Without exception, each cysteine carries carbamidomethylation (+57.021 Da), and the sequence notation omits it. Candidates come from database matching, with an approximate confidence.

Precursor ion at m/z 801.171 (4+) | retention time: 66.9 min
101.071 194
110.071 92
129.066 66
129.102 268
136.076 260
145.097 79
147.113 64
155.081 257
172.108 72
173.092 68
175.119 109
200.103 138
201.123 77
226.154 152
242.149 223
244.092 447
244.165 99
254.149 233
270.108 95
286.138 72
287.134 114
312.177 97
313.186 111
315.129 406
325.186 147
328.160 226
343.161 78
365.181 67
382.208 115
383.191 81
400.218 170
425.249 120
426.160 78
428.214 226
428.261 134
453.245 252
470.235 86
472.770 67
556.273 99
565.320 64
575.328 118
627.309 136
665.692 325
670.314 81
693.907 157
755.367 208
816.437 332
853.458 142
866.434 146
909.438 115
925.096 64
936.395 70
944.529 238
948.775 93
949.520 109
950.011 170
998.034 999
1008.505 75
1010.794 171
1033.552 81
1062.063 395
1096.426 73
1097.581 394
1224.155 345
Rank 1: GDAALQAQPGVAGAPPVLHSIKQEPVAEGHEK, probability 99%
Modified residues: none | Chemical formula: C140H225N41O45 | Matched intensity: 71% | Species: Homo sapiens | Precursor neutral mass: 3200.655 Da | Residues the ladder does not order: G1-A3, P9-G10, P15-E24, P25-V26, A27-E28, G29-E31
Peak identities:
Imm-Q: 101.071
Imm-H: 110.071
int(AG): 129.066
y1-H2O: 129.102
y1: 147.113
int(PG): 155.081
int(QA-CO): 172.108
int(QA): 200.103
int(SI): 201.123
int(LQ): 242.149
b3: 244.092
int(PGV): 254.149
a4: 287.134
int(ALQ): 313.186
b4: 315.129
int(PGVA): 325.186
int(QAQ): 328.160
int(QPGV): 382.208
a5: 400.218
b5: 428.214
int(PGVAGA): 453.245
y4: 470.235
b6: 556.273
b7: 627.309
y18^3: 665.692
y6: 670.314
b8: 755.367
y24^3: 816.437
y8: 866.434
b10: 909.438
y18^2: 998.034
b11: 1008.505
y19^2: 1033.552
y20^2: 1062.063
y21^2: 1097.581
y24^2: 1224.155

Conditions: The sample was sourced from Homo sapiens. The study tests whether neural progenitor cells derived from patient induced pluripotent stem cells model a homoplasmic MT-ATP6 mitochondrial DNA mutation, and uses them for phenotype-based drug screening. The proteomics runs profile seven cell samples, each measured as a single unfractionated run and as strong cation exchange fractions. Recorded for this sample: method: strong cation exchange fractionation; extract: strong cation exchange peptide fraction; fraction: SCX fraction 5. For digestion, trypsin was used. Ion dissociation was performed by HCD.